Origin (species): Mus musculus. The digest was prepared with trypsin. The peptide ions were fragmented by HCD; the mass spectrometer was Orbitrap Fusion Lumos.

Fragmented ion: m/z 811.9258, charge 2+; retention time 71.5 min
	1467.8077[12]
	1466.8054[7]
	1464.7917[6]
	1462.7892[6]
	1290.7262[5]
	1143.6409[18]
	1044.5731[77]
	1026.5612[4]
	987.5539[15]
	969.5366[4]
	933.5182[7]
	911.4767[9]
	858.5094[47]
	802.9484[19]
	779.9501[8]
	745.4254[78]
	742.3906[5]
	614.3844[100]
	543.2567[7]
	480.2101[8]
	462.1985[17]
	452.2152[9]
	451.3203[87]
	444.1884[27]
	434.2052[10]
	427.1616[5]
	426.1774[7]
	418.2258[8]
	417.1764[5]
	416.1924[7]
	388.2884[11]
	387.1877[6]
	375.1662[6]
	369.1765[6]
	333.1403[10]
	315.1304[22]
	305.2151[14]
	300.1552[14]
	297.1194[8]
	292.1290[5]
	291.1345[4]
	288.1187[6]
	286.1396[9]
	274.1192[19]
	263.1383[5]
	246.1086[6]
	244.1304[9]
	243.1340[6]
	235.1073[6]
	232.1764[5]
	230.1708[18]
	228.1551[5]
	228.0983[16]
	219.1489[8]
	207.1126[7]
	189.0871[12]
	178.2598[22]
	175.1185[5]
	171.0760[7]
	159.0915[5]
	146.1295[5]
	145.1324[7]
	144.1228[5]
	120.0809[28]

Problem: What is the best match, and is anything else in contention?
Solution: STGSFVGELMYK(tmtpro), probability 99%

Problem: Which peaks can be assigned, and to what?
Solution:
* 451.3203 = y1
* 614.3844 = y2
* 745.4254 = y3
* 858.5094 = y4
* 987.5539 = y5
* 1044.5731 = y6
* 1143.6409 = y7
* 189.0871 = b2
* 246.1086 = b3
* 333.1403 = b4
* 480.2101 = b5
* 969.5366 = y5-H2O
* 1026.5612 = y6-H2O
* 171.0760 = b2-H2O
* 228.0983 = b3-H2O
* 315.1304 = b4-H2O
* 462.1985 = b5-H2O
* 452.2152 = a5
* 207.1126 = int SF-CO
* 235.1073 = int SF
* 243.1340 = int EL
* 274.1192 = int GSF-H2O
* 286.1396 = int VGE
* 292.1290 = int GSF
* 300.1552 = int GEL
* 120.0809 = F immonium
* 305.2151 = cleaved tag

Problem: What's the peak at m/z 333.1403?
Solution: Peak m/z 333.1403 -> b4: the first 4 residues (STGS), charge 1+.